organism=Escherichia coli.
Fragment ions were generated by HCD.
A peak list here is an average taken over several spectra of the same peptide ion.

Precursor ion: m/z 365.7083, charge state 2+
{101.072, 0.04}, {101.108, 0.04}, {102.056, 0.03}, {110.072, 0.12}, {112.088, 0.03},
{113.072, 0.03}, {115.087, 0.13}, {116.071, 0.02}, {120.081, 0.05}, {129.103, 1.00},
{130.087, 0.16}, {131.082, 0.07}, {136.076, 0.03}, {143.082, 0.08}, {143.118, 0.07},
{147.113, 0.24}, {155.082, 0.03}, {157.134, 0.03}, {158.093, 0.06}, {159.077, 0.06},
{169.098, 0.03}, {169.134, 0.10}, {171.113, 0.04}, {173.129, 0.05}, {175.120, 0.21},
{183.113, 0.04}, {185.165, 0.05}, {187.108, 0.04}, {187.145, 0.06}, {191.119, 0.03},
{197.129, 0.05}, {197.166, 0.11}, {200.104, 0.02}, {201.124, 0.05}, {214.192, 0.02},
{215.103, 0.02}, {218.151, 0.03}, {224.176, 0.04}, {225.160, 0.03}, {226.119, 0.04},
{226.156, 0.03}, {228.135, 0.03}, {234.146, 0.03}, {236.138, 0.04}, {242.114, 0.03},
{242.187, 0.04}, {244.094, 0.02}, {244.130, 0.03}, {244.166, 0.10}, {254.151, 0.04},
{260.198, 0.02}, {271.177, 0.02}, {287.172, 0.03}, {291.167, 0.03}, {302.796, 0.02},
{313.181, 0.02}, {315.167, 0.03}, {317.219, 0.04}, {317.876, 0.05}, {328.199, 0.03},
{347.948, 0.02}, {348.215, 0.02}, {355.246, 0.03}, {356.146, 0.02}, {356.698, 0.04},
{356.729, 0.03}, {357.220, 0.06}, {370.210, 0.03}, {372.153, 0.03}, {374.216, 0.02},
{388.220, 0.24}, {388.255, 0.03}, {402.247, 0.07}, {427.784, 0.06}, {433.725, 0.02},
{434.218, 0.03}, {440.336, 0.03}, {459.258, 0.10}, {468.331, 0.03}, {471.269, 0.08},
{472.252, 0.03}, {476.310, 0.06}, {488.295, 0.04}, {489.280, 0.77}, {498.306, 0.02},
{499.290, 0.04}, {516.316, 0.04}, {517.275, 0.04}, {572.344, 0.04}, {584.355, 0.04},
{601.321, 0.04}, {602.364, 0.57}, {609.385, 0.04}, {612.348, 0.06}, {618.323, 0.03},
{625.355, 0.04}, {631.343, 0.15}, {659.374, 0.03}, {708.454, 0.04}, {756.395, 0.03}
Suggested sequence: ASLAPGSK, 0.98
Formula: C31H55N9O11 | Calculated monoisotopic mass: 729.4021 Da | Bond coverage: 7 of 7 | Taxon: Escherichia coli | Residues whose order the peaks leave open: none
Labelled peaks: [(101.108, "Imm-K"), (129.103, "y1-H2O"), (130.087, "y1-NH3"), (131.082, "a2"), (147.113, "y1"), (159.077, "b2"), (234.146, "y2"), (244.166, "a3"), (254.151, "b3-H2O"), (291.167, "y3"), (370.210, "y4-H2O"), (388.220, "y4"), (459.258, "y5"), (572.344, "y6"), (659.374, "y7")]